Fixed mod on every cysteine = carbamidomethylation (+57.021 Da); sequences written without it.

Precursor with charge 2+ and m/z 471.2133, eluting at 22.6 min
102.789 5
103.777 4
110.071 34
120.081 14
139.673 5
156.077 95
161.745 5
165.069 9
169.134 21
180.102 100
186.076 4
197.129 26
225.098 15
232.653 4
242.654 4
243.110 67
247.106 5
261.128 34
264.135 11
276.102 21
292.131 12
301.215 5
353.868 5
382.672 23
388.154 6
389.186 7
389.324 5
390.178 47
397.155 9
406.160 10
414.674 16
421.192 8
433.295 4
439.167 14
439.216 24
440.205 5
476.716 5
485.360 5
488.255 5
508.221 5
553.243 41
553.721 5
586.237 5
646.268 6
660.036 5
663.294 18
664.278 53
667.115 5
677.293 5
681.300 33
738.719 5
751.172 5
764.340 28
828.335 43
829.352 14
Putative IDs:
  IM[Oxidation]QYFSH (secure, 99%)
PTMs: oxidation on M2
Molecular formula: C43H60N10O12S
Calculated monoisotopic mass: 940.4113 Da
Precursor mass error: +0.8 ppm
Source protein: Thyroglobulin (TG, P01266)
Residues: 2655-2661
Neutral mass: 940.412 Da
Stretches of unproven order: none
Assignments: 110.071 -> H immonium; 120.081 -> F immonium; 156.077 -> y1+; 197.129 -> b2-CH4SO+; 225.098 -> y2-H2O+; 243.110 -> y2+; 261.128 -> b2+; 264.135 -> internal QY-CO; 276.102 -> internal M[Oxidation]Q; 292.131 -> internal QY; 382.672 -> y6-CH4SO++; 389.186 -> b3+; 390.178 -> y3+; 406.160 -> y6-NH3++; 414.674 -> y6++; 439.167 -> internal M[Oxidation]QY; 439.216 -> parent-CH4SO++; 488.255 -> b4-CH4SO+; 553.243 -> y4+; 586.237 -> internal M[Oxidation]QYF; 663.294 -> y5-H2O+; 664.278 -> y5-NH3+; 681.300 -> y5+; 764.340 -> y6-CH4SO+; 828.335 -> y6+

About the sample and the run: The sample derives from Homo sapiens. Tandem mass spectra were obtained by HCD.